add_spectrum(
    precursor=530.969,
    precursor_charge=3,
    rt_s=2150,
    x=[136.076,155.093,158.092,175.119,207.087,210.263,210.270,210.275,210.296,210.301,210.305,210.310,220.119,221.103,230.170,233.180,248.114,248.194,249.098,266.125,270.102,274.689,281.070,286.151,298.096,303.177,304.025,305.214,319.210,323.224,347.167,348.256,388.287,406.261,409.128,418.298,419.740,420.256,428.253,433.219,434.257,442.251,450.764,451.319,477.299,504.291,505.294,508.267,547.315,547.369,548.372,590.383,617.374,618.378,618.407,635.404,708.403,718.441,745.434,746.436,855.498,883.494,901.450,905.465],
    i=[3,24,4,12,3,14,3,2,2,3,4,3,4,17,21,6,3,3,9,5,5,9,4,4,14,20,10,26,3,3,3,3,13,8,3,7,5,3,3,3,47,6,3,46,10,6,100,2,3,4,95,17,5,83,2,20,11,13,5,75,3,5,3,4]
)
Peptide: [TMTpro]-EALQHC[Carbamidomethyl]PK[TMTpro]
Confidence in the match: firm, 99%
Formula: C57[13C]14H117N15[15N]4O19S
Monoisotopic mass: 1589.8845 Da
Cleavages seen: 7 of 7
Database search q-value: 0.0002
Taxon: Rattus norvegicus
Neutral mass: 1589.885 Da
Order not fixed by the main ion series: none
Marked peaks:
266.125: internal QH
270.102: internal HC[Carbamidomethyl]-CO
274.689: y2++
298.096: internal HC[Carbamidomethyl]
305.214: tag ion
406.261: a1+
434.257: b1+
442.251: b5++
451.319: y1+
477.299: a2+
505.294: b2+
548.372: y2+
590.383: a3+
618.378: b3+
708.403: y3+
718.441: a4+
746.436: b4+
855.498: a5+
883.494: b5+

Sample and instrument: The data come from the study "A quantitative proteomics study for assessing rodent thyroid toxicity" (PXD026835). The sample derives from Rattus norvegicus. The sample: strain: Wistar (RjHan:WI), male; material: liver; fraction: 2. The digesting enzyme was trypsin. The spectra come from Q Exactive HF, and fragmentation was by HCD.